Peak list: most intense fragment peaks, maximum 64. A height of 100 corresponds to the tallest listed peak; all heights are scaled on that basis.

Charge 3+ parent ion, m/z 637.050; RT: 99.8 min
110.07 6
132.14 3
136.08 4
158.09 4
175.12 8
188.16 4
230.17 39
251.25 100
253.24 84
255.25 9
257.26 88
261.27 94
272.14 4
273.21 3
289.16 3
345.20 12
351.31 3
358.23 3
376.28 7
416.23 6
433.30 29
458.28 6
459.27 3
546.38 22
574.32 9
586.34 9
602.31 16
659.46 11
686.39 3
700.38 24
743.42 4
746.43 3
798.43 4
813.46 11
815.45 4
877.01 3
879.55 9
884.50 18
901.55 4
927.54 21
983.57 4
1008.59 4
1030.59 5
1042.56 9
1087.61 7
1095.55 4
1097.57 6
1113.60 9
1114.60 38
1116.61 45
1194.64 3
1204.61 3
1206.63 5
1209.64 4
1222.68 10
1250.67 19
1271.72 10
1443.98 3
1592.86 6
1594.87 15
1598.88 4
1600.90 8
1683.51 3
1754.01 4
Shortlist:
#1 [+229.1629]-QK[+229.1629]ADEGYLIGK[+229.1629], probability 90%
Modifications: a TMT 6/10/11-plex tag on the N-terminus, a TMT 6/10/11-plex tag on K2 and a TMT 6/10/11-plex tag on K11 | Molecular formula: C78[13C]12H148N17[15N]3O24 | Calculated monoisotopic mass: 1908.1289 Da | Cleavages seen: 9 of 10 | Source protein: Pyruvate carboxylase (MGAL_10B012216, A0A8B6G4A3) | Protein positions: 93-103 | Measured neutral mass: 1908.128 Da | Residues whose order the peaks leave open: A3-D4
Peak identities: 376.28 y1 +K[+229.1629]; 433.30 y2 +G; 546.38 y3 +I; 659.46 y4 +L; 879.55 y6 +GY; 1008.59 y7 +E; 1194.64 y9 +AD; 358.23 b1 +[+229.1629]-Q; 901.55 b4 +K[+229.1629]AD; 1030.59 b5 +E; 1087.61 b6 +G; 1250.67 b7 +Y; 1222.68 a7; 136.08 imm. Y; 230.17 cleaved tag

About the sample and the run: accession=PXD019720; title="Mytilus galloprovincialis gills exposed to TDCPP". In terms of species, the sample is from Mytilus galloprovincialis. Sample conditions: run type: fraction series; material: gills; mixed conditions: control, solvent control (acetone) and TDCPP 10 µg/L at 7 and 28 days; extract: high pH reversed-phase peptide fraction; fraction: fraction 5. Proteins were subjected to digestion with trypsin. Analysis was carried out on LTQ Orbitrap Elite.